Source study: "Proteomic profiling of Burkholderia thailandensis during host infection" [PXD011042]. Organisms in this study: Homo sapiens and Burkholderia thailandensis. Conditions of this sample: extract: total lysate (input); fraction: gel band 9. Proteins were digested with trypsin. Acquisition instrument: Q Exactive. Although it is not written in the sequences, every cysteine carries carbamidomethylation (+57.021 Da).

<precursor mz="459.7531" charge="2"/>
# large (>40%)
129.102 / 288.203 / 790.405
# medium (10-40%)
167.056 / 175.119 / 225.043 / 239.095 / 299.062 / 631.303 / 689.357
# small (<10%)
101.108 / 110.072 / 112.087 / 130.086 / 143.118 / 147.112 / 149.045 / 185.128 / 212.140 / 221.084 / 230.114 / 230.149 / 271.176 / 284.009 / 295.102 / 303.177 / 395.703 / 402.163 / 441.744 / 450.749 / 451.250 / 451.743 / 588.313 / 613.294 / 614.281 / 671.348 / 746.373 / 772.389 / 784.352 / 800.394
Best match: KTTQGDIR
Reliability: near certain, 99%
Could also be: none found
Molecular formula: C37H67N13O14
Calculated monoisotopic mass: 917.4930 Da
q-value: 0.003
Fragment ions: y2 at 288.203; y7 at 790.405; y6 at 689.357; b6 at 631.303; y1 at 175.119; y5 at 588.313; precursor-H2O++ at 450.749; b2-H2O at 212.140; y7-H2O at 772.389; a1 at 101.108; y2-NH3 at 271.176; b2 at 230.149; b6-NH3 at 614.281; int TQ at 230.114; int TQGD at 402.163; y7++ at 395.703; y6-H2O at 671.348; b6-H2O at 613.294; immonium R-NH3 at 112.087